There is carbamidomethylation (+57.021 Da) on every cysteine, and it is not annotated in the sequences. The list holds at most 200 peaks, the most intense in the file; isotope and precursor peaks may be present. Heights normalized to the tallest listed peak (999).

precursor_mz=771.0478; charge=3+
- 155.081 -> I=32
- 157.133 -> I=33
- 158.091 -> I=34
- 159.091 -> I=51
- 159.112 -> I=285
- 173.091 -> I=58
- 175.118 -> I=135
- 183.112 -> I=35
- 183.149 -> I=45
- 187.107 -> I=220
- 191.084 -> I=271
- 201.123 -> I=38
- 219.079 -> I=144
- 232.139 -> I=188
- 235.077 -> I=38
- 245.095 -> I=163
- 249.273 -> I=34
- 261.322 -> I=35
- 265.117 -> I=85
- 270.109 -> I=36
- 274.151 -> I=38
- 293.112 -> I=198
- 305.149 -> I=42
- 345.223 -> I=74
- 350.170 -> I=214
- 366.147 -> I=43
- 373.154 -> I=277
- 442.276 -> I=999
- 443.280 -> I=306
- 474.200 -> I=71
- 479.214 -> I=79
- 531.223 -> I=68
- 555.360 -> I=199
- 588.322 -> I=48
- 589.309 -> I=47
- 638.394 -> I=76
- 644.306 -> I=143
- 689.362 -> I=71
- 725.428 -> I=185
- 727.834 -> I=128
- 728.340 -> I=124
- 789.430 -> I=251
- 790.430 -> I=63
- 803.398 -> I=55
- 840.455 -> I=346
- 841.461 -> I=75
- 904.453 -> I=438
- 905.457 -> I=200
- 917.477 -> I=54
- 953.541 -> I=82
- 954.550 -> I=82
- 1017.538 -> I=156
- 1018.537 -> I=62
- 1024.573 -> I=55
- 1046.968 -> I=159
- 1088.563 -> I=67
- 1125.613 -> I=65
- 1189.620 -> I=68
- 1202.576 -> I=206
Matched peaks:
y1 +R 175.12
y2 +G 232.14
y3 +I 345.22
y4 +P 442.28
y5 +I 555.36
y7 +SM(+15.99) 789.43
y8 +D 904.45
y9 +I 1017.54
y11 +TA 1189.62
b2 +SV 187.11
b3 +Y 350.17
b4 +E 479.21
y1-NH3 158.09
y6-CH4SO 638.39
y7-CH4SO 725.43
y8-CH4SO 840.46
y9-CH4SO 953.54
y10-CH4SO 1024.57
a2 159.11
internal TA-H2O 155.08
internal TA 173.09
internal PM(+15.99) 245.10
internal YE-CO 265.12
internal YE 293.11
internal PM(+15.99)Q 373.15
internal PM(+15.99)QT 474.20
internal PM(+15.99)QTG 531.22
internal PM(+15.99)QTGI 644.31
y4 iso1 443.28
y7 iso1 790.43
y8-CH4SO iso1 841.46
y8 iso1 905.46
y9-CH4SO iso1 954.55
y9 iso1 1018.54
Assignment: SVYEPM(+15.99)QTGITAIDSM(+15.99)IPIGR
Probability: 99%
Modifications: oxidation on M6 and oxidation on M16
Formula: C99H163N25O34S2
Precursor error: -0.9 ppm
Intensity explained: 76%
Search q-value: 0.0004
Neutral mass: 2310.122 Da
Order taken from the database: S1-V2, P5-I10, T11-A12, S15-M16

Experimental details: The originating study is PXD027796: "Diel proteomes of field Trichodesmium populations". Sample details: organism: Trichodesmium; material: colonies of mixed morphology; setting: open ocean surface, subtropical Atlantic; extract: SDS protein extract, tryptic digest. Digestion of the proteins employed trypsin. For these measurements the instrument was Q Exactive HF.